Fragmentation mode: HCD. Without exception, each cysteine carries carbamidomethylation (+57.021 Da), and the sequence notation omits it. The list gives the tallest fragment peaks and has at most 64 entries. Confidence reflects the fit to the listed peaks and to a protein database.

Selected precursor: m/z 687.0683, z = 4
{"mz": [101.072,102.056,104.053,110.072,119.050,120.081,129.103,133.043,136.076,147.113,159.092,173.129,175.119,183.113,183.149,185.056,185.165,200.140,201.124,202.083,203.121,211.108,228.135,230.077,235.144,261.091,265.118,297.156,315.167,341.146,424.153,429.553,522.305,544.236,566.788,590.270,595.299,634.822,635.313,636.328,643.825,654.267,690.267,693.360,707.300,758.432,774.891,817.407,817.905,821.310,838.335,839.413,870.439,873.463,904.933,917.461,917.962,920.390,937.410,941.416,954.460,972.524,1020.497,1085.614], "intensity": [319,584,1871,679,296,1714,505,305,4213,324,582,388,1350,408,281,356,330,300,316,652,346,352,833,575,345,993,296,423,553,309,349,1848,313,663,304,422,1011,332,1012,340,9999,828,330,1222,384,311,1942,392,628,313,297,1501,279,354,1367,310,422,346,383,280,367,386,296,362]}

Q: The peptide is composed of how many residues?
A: 23 amino acid residues.

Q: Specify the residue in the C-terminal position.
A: Arginine, i.e. R.

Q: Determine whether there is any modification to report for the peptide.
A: No modifications to list.

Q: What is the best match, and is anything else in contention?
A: DNSNLYMVMEYVPGGEMFSHLRR
Confidence: 99%
Could also be: none close

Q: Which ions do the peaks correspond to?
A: 102.056 [imm(E)] | 104.053 [imm(M)] | 110.072 [imm(H)] | 120.081 [imm(F)] | 136.076 [imm(Y)] | 175.119 [y1] | 200.140 [int(NL-CO)] | 202.083 [a2] | 228.135 [int(NL)] | 230.077 [b2] | 261.091 [int(ME)] | 297.156 [int(SNL-H2O)] | 315.167 [int(SNL)] | 341.146 [int(PGGE)] | 424.153 [int(MEY)] | 429.553 [y11+++] | 544.236 [b5] | 566.788 [y9++] | 595.299 [y10++] | 634.822 [y11-H2O++] | 635.313 [y11-NH3++] | 643.825 [y11++] | 690.267 [b6-NH3] | 693.360 [y12++] | 707.300 [b6] | 774.891 [y13++] | 821.310 [b7-NH3] | 838.335 [b7] | 839.413 [y14++] | 904.933 [y15++] | 920.390 [b8-NH3] | 937.410 [b8] | 954.460 [y16++]